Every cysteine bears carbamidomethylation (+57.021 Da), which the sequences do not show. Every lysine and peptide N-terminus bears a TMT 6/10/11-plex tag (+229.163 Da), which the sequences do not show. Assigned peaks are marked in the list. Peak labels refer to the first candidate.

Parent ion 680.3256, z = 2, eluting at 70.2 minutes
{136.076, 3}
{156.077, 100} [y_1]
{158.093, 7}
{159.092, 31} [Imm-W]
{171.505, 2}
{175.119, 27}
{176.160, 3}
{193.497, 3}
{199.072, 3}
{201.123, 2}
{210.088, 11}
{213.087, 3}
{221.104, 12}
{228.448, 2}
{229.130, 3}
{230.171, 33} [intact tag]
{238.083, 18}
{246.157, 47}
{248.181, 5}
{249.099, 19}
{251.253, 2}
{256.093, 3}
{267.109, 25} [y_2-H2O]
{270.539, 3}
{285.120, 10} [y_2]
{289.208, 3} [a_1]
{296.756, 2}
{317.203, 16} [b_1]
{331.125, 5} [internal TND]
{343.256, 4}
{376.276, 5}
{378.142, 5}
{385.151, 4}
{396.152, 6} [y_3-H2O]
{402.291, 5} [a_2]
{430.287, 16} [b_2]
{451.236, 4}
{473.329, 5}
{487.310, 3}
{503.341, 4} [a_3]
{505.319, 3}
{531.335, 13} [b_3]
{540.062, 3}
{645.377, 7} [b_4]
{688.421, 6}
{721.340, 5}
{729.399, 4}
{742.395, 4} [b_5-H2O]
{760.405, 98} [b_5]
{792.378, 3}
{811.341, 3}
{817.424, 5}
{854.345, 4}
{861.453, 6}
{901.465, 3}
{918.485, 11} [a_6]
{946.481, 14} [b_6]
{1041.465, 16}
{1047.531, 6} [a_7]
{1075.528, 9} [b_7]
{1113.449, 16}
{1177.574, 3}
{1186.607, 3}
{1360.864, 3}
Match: SLTNDWEEH
Conf.: confident
Competing matches: nothing close
Calculated monoisotopic mass: 1358.6305 Da
Precursor error: +4.5 ppm
Explained intensity: 59%
Bonds covered: 8 of 8
Measured neutral mass: 1358.637 Da
Residues the ladder does not order: none

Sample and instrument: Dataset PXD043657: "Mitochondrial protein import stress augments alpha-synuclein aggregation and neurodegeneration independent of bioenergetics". This one is from Mus musculus. The sample: material: spinal cord, Triton X-100 insoluble fraction; extract: 0.5% Triton X-100 insoluble fraction. Enzymatic digestion was performed using trypsin. MS/MS acquired on Orbitrap Fusion Lumos.